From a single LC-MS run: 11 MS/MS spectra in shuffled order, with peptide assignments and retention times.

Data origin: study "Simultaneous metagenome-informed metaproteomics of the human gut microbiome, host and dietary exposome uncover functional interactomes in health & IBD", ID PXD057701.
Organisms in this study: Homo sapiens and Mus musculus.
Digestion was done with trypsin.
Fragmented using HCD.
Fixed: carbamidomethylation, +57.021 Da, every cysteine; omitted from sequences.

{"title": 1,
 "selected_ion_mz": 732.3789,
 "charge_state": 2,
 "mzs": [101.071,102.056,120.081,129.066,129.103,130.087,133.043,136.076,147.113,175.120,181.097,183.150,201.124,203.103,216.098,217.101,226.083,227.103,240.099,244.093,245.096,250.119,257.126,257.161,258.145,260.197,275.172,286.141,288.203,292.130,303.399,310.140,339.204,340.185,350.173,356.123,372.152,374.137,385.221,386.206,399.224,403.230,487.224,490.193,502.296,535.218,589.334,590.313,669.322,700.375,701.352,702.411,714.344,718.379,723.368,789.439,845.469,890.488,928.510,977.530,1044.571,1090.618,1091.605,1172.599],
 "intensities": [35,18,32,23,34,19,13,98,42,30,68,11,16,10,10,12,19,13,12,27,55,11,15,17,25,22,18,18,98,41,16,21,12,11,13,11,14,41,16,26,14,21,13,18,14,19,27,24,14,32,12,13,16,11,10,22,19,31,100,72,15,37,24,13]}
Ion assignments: 147.113 = y1 +K; 275.172 = y2 +Q; 403.230 = y3 +Q; 502.296 = y4 +V; 589.334 = y5 +S; 702.411 = y6 +L; 789.439 = y7 +S; 890.488 = y8 +T; 977.530 = y9 +S; 1090.618 = y10 +L; 245.096 = b2 +M(+15.99)P; 374.137 = b3 +E; 487.224 = b4 +L; 129.103 = y1-H2O; 130.087 = y1-NH3; 257.161 = y2-H2O; 258.145 = y2-NH3; 385.221 = y3-H2O; 386.206 = y3-NH3; 181.097 = b2-CH4SO; 310.140 = b3-CH4SO; 356.123 = b3-H2O; 217.101 = a2; 700.375 = precursor-CH4SO^2; 723.368 = precursor-H2O^2; 340.185 = PEL internal; 101.071 = imm(Q); 102.056 = imm(E)
Proposed peptide: M(+15.99)PELSTSLSVQQK
Match confidence: 99%
Other candidates: none close
RT: 43.6 min

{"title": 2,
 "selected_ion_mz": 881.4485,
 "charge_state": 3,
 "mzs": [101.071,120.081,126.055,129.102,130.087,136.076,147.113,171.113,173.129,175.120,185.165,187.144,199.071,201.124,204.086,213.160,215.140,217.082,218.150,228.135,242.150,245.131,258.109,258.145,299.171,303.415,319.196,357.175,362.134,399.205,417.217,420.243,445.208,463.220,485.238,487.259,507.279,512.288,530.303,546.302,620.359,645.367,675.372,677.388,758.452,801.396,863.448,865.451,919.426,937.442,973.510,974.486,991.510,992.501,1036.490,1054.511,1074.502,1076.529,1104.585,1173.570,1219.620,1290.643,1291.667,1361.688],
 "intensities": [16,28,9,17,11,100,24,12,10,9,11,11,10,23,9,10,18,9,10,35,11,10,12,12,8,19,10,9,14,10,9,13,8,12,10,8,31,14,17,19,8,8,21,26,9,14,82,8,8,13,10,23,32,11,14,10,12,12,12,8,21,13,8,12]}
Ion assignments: 147.113 = y1 +K; 218.150 = y2 +A; 319.196 = y3 +T; 420.243 = y4 +T; 507.279 = y5 +S; 620.359 = y6 +L; 677.388 = y7 +G; 863.448 = y9 +GE; 991.510 = y10 +Q; 1104.585 = y11 +L; 1219.620 = y12 +D; 1290.643 = y13 +A; 1361.688 = y14 +A; 217.082 = b2 +ES; 1054.511 = b9; 129.102 = y1-H2O; 130.087 = y1-NH3; 201.124 = y2-NH3; 973.510 = y10-H2O; 974.486 = y10-NH3; 487.259 = y10-H2O^2; 199.071 = b2-H2O; 362.134 = b3-H2O; 937.442 = b8-H2O; 1036.490 = b9-H2O; 171.113 = GL internal; 185.165 = LV-CO internal; 187.144 = TL-CO internal; 213.160 = LV internal; 215.140 = TL internal; 228.135 = VQ internal; 242.150 = LQ internal; 258.109 = AAD internal; 258.145 = GLS internal; 299.171 = VQA internal; 357.175 = DLQ internal; 463.220 = PTYT internal; 675.372 = PTYTLV internal; 101.071 = imm(Q); 136.076 = imm(Y)
Proposed peptide: ESYPTYTLVVQAADLQGEGLSTTAK
Match confidence: 99%
Other candidates: none close
RT: 85.1 min

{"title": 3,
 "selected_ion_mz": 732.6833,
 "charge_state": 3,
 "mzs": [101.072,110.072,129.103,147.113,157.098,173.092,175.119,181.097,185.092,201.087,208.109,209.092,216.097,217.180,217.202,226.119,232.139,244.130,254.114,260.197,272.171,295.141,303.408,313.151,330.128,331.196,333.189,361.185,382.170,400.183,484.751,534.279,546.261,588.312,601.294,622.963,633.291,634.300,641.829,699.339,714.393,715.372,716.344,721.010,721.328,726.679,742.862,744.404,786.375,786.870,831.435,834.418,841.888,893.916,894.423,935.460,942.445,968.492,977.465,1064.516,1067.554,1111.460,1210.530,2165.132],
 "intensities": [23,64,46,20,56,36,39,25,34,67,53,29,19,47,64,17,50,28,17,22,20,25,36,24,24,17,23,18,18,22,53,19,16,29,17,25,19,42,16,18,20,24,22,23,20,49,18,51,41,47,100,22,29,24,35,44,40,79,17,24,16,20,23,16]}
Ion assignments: 175.119 = y1 +R; 232.139 = y2 +G; 361.185 = y3 +E; 181.097 = y3^2; 588.312 = y5 +QV; 744.404 = y7 +GV; 831.435 = y8 +S; 968.492 = y9 +H; 484.751 = y9^2; 1067.554 = y10 +V; 534.279 = y10^2; 641.829 = y12^2 +SQ; 699.339 = y13^2 +D; 742.862 = y14^2 +S; 786.375 = y15^2 +S; 893.916 = y17^2 +SQ; 942.445 = y18^2 +P; 226.119 = b2 +QP; 313.151 = b3 +S; 841.888 = y16-NH3^2; 977.465 = y19-NH3^2; 208.109 = b2-H2O; 209.092 = b2-NH3; 295.141 = b3-H2O; 1111.460 = b11-H2O; 1210.530 = b12-H2O; 101.072 = a1; 726.679 = precursor-H2O^3; 129.103 = GV-CO internal; 157.098 = GV internal; 185.092 = PS internal; 216.097 = SQ internal; 244.130 = SGV internal; 400.183 = SPSQ internal; 110.072 = imm(H); 786.870 = y15^2 isotope; 894.423 = y17^2 isotope
Proposed peptide: QPSPSQSSDSQVHSGVQVEGR
Match confidence: 99%
Other candidates: none close
RT: 25.4 min

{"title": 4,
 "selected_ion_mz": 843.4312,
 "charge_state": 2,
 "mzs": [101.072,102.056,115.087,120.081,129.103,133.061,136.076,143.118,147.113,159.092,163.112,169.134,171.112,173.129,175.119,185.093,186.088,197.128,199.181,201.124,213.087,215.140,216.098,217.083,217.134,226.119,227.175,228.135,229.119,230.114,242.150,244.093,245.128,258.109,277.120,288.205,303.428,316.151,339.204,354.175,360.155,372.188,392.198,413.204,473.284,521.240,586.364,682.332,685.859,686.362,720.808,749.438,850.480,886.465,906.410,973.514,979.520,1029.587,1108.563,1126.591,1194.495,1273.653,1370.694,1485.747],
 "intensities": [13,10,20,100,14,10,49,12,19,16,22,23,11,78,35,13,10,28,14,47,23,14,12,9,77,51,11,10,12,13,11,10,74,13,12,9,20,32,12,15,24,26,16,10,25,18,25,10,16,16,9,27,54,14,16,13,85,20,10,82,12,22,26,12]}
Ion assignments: 175.119 = y1 +R; 288.205 = y2 +L; 473.284 = y4 +NA; 586.364 = y5 +I; 749.438 = y6 +Y; 850.480 = y7 +T; 979.520 = y8 +E; 1126.591 = y9 +F; 1273.653 = y10 +F; 685.859 = y11^2 +P; 1485.747 = y12 +D; 201.124 = b2 +SL; 316.151 = b3 +D; 413.204 = b4 +P; 173.129 = a2; 185.093 = DP-CO internal; 186.088 = NA internal; 213.087 = DP internal; 217.134 = PF-CO internal; 228.135 = IN internal; 229.119 = LD internal; 245.128 = PF internal; 277.120 = FE internal; 360.155 = DPF internal; 392.198 = PFF internal; 521.240 = PFFE internal; 102.056 = imm(E); 120.081 = imm(F); 136.076 = imm(Y); 686.362 = y11^2 isotope
Proposed peptide: SLDPFFETYINALR
Match confidence: 99%
Other candidates: none close
RT: 102.2 min

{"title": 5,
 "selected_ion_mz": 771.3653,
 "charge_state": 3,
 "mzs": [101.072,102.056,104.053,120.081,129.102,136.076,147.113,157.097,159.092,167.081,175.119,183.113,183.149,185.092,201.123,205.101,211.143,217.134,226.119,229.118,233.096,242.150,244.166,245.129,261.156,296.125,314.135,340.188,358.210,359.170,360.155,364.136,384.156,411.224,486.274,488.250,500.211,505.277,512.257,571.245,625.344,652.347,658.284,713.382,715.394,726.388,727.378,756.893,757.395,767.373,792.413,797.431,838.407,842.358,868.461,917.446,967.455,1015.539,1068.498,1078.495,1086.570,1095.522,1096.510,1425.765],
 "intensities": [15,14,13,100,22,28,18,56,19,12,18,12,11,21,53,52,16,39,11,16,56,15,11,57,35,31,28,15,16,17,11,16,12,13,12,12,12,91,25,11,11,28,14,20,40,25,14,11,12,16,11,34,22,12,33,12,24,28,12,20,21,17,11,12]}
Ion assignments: 147.113 = y1 +K; 261.156 = y2 +N; 505.277 = y4 +PF; 652.347 = y5 +F; 767.373 = y6 +D; 838.407 = y7 +A; 967.455 = y8 +E; 1095.522 = y9 +Q; 233.096 = b2 +TM; 364.136 = b3 +M; 129.102 = y1-H2O; 488.250 = y4-NH3; 842.358 = b7-H2O; 205.101 = a2; 358.210 = LPF internal; 359.170 = PFN internal; 360.155 = DFP internal; 384.156 = YYG internal; 486.274 = PFIQ internal; 101.072 = imm(Q); 102.056 = imm(E); 104.053 = imm(M); 120.081 = imm(F); 136.076 = imm(Y)
Proposed peptide: TMMYYGLPFIQEADFPFNK
Match confidence: 99%
Other candidates: none close
RT: 106.3 min

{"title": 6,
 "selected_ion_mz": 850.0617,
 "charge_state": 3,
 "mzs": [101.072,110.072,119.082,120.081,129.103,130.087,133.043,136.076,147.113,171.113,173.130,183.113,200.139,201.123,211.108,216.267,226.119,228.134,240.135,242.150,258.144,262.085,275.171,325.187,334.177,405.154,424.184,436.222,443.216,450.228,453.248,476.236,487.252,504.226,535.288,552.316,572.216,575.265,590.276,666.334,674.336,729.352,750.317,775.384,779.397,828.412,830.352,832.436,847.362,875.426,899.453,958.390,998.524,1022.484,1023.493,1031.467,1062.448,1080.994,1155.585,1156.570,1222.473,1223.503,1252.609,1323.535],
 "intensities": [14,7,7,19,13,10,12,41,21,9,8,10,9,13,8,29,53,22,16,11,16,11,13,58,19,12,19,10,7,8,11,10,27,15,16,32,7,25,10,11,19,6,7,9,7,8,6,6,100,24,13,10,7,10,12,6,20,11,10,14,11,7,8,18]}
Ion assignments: 147.113 = y1 +K; 476.236 = y4 +AEE; 590.276 = y5 +N; 750.317 = y6 +C; 847.362 = y7 +P; 424.184 = y7^2; 1062.448 = y9 +SQ; 1222.473 = y10 +C; 1323.535 = y11 +T; 228.134 = b2 +LN; 325.187 = b3 +P; 453.248 = b4 +Q; 552.316 = b5 +V; 129.103 = y1-H2O; 130.087 = y1-NH3; 258.144 = y2-H2O; 958.390 = y8-NH3; 211.108 = b2-NH3; 436.222 = b4-NH3; 535.288 = b5-NH3; 779.397 = b7-NH3; 200.139 = a2; 171.113 = VA internal; 173.130 = VT-CO internal; 183.113 = VT-H2O internal; 201.123 = VT internal; 226.119 = PQ internal; 262.085 = TC internal; 504.226 = VPFC internal; 572.216 = PCNAE internal; 575.265 = PFCVA internal; 674.336 = PFCVAV internal; 101.072 = imm(Q); 120.081 = imm(F); 133.043 = imm(C(cam))
Proposed peptide: LNPQVPFCVAVTCSQPCNAEEK
Match confidence: 99%
Other candidates: none close
RT: 67.6 min

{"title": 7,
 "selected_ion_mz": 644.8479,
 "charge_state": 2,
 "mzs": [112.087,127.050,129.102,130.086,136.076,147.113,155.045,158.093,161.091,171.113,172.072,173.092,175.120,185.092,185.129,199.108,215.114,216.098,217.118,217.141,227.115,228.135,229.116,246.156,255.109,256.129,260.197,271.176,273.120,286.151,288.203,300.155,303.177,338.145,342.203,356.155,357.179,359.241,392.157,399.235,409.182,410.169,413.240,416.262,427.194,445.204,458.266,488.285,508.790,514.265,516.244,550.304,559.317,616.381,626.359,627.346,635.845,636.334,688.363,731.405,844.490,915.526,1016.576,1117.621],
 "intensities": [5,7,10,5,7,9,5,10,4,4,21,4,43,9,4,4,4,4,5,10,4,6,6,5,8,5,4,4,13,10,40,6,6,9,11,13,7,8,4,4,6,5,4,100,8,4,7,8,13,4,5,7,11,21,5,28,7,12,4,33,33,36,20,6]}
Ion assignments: 175.120 = y1 +R; 246.156 = y2 +A; 359.241 = y3 +I; 488.285 = y4 +E; 616.381 = y5 +K; 731.405 = y6 +D; 844.490 = y7 +I; 915.526 = y8 +A; 458.266 = y8^2; 1016.576 = y9 +T; 508.790 = y9^2; 1117.621 = y10 +T; 559.317 = y10^2; 172.072 = b2 +GN; 273.120 = b3 +T; 445.204 = b5 +TA; 158.093 = y1-NH3; 550.304 = y10-H2O^2; 155.045 = b2-NH3; 255.109 = b3-H2O; 356.155 = b4-H2O; 427.194 = b5-H2O; 635.845 = precursor-H2O^2; 636.334 = precursor-NH3^2; 173.092 = TA internal; 185.129 = AI internal; 216.098 = NT internal; 229.116 = ID internal; 300.155 = AID internal; 112.087 = imm(R-NH3)
Proposed peptide: GNTTAIDKEIAR
Match confidence: 99%
Other candidates: none close
RT: 27.9 min

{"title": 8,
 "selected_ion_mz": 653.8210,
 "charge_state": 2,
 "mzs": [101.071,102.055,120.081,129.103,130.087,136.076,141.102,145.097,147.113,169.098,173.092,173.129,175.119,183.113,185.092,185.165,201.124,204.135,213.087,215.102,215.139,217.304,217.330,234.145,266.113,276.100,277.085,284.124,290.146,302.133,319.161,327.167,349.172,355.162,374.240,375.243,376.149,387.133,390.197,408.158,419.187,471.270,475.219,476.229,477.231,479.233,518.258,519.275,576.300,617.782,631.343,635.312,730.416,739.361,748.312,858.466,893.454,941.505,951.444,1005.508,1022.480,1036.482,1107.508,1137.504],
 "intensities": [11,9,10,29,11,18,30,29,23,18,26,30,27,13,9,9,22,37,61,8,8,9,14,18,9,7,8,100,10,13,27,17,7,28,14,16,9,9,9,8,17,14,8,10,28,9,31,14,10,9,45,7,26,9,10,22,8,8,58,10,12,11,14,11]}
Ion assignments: 175.119 = y1 +R; 290.146 = y2 +D; 419.187 = y3 +E; 518.258 = y4 +V; 631.343 = y5 +I; 730.416 = y6 +V; 858.466 = y7 +Q; 1005.508 = y8 +M(+15.99); 173.092 = b2 +TA; 302.133 = b3 +E; 941.505 = y8-CH4SO; 284.124 = b3-H2O; 145.097 = a2; 101.071 = imm(Q); 102.055 = imm(E)
Proposed peptide: TAEM(+15.99)QVIVEDR
Match confidence: 99%
Other candidates: none close
RT: 31.5 min

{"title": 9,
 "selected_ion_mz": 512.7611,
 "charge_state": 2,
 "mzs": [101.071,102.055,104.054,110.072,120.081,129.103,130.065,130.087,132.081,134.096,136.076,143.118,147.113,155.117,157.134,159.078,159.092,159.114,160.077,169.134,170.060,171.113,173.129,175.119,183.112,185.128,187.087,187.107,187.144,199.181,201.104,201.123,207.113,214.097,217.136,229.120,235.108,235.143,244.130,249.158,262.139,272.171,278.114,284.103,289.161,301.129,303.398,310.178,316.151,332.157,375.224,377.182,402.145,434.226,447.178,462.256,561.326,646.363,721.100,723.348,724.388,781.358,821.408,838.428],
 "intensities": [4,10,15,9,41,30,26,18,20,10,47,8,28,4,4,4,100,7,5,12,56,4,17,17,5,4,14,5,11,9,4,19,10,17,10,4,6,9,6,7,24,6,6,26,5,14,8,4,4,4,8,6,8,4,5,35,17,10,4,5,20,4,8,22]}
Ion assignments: 147.113 = y1 +K; 262.139 = y2 +D; 375.224 = y3 +L; 462.256 = y4 +S; 561.326 = y5 +V; 724.388 = y6 +Y; 838.428 = y7 +N; 301.129 = b2 +WN; 129.103 = y1-H2O; 130.087 = y1-NH3; 244.130 = y2-H2O; 821.408 = y7-NH3; 284.103 = b2-NH3; 159.114 = VS-CO internal; 173.129 = SL-CO internal; 183.112 = SL-H2O internal; 187.107 = VS internal; 201.123 = SL internal; 229.120 = LD internal; 278.114 = NY internal; 316.151 = SLD internal; 377.182 = NYV internal; 136.076 = imm(Y); 159.092 = imm(W)
Proposed peptide: WNYVSLDK
Match confidence: 99%
Other candidates: none close
RT: 53.2 min

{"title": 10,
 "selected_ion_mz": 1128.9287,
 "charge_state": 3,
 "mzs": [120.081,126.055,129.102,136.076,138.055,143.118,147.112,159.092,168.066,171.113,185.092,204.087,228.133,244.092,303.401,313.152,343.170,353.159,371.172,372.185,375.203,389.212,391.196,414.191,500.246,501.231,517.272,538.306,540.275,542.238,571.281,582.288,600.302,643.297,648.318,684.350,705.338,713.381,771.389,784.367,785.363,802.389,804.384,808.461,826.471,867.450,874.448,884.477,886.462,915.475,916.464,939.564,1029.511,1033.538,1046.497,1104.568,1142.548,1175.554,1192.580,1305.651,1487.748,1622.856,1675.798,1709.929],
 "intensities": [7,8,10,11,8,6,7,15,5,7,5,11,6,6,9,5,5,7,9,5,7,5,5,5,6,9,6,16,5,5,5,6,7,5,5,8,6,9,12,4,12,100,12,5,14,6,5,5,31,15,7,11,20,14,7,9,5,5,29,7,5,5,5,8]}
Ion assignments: 147.112 = y1 +K; 389.212 = y3 +QN; 517.272 = y4 +Q; 648.318 = y5 +M; 705.338 = y6 +G; 802.389 = y7 +P; 915.475 = y8 +L; 1029.511 = y9 +N; 1192.580 = y10 +Y; 1305.651 = y11 +I; 1675.798 = y14 +PSW; 1046.497 = y18^2; 171.113 = b2 +AV; 414.191 = b4 +DQ; 501.231 = b5 +S; 600.302 = b6 +V; 713.381 = b7 +L; 826.471 = b8 +L; 939.564 = b9 +L; 1709.929 = b16; 129.102 = y1-H2O; 372.185 = y3-NH3; 500.246 = y4-NH3; 785.363 = y7-NH3; 1175.554 = y10-NH3; 582.288 = b6-H2O; 808.461 = b8-H2O; 143.118 = a2; 185.092 = SP internal; 228.133 = NL internal; 244.092 = DQ internal; 353.159 = PSW-H2O internal; 371.172 = PSW internal; 391.196 = IYN internal; 542.238 = PGMQQ internal; 643.297 = PESELS internal; 136.076 = imm(Y); 159.092 = imm(W)
Proposed peptide: AVDQSVLLLKPESELSPSWIYNLPGMQQNK
Match confidence: 99%
Other candidates: none close
RT: 100.4 min

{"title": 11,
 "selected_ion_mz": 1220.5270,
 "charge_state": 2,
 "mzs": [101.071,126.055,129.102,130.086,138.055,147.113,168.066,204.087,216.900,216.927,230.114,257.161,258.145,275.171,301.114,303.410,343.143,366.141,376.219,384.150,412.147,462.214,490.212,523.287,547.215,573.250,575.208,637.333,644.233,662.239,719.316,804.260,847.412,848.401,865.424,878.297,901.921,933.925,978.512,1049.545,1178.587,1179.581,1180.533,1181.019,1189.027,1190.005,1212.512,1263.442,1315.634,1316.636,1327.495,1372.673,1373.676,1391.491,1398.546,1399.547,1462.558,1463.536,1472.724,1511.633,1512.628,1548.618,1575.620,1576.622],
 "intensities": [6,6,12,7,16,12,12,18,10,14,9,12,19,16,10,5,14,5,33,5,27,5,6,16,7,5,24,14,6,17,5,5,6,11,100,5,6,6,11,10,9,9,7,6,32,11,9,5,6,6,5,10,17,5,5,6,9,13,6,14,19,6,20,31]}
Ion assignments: 147.113 = y1 +K; 275.171 = y2 +Q; 376.219 = y3 +T; 523.287 = y4 +F; 637.333 = y5 +N; 865.424 = y7 +PM; 978.512 = y8 +L; 1049.545 = y9 +A; 1178.587 = y10 +E; 1372.673 = y12 +GH; 412.147 = b4; 575.208 = b5 +Y; 662.239 = b6 +S; 1391.491 = b12; 1575.620 = b14 +AL; 129.102 = y1-H2O; 130.086 = y1-NH3; 257.161 = y2-H2O; 258.145 = y2-NH3; 847.412 = y7-H2O; 848.401 = y7-NH3; 644.233 = b6-H2O; 804.260 = b7-H2O; 1327.495 = b12-CH4SO; 1398.546 = b13-CH4SO; 384.150 = a4; 547.215 = a5; 230.114 = TQ internal; 301.114 = GDQ internal; 343.143 = PMN internal; 490.212 = PMNF internal; 719.316 = PMNFTQ internal; 101.071 = imm(Q); 1179.581 = y10 isotope; 1373.676 = y12 isotope; 1399.547 = b13-CH4SO isotope; 1576.622 = b14 isotope
Proposed peptide: (-17.03)-QGDQYSCM(+15.99)VGHEALPMNFTQK
Match confidence: 99%
Other candidates: none close
RT: 64.1 min